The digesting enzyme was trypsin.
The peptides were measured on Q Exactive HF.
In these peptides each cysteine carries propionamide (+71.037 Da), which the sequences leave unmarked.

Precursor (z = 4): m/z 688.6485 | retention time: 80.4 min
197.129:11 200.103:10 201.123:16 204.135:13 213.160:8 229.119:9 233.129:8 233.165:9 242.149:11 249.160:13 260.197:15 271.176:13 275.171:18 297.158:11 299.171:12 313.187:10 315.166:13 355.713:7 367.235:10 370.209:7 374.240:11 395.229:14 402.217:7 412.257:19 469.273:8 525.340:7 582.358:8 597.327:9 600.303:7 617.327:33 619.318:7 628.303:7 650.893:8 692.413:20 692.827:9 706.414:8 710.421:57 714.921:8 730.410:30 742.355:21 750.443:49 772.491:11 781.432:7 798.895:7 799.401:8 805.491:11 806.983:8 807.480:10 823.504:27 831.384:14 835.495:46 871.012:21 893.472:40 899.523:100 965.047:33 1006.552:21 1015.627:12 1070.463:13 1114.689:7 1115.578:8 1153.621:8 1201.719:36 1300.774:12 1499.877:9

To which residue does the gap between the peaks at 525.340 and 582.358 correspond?
Delta = 57.018; match: glycine (G) (residue mass 57.021).

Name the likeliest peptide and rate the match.
QLAVLGAGLMGAGIAQVSVDKGLQTILK 99%

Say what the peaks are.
[(200.10, "internal AQ"), (213.16, "internal VL"), (242.15, "b_2"), (260.20, "y_2"), (299.17, "internal AQV"), (313.19, "b_3"), (370.21, "internal GIAQ"), (395.23, "b_4-NH3"), (412.26, "b_4"), (525.34, "b_5"), (582.36, "b_6"), (650.89, "y_12^2"), (692.41, "b_8-H2O"), (706.41, "y_13-NH3^2"), (710.42, "b_8"), (714.92, "y_13^2"), (750.44, "y_14^2"), (772.49, "y_7"), (805.49, "b_9-H2O"), (806.98, "y_15^2"), (807.48, "y_15^2 13C"), (823.50, "b_9"), (835.50, "y_16^2"), (871.01, "y_17^2"), (899.52, "y_18^2"), (965.05, "y_19^2"), (1015.63, "y_9"), (1114.69, "y_10"), (1201.72, "y_11"), (1300.77, "y_12"), (1499.88, "y_14")]
Probable second peptide in the scan: VTNVGDGTTHSTALELFLYLNEVAGK (4+, m/z 688.11): b_2 201.12, y_2 204.14, y_3 275.17, b_3 315.17, y_4 374.24, y_6 617.33, y_7 730.41, y_8 893.47, y_9 1006.55, y_10 1153.62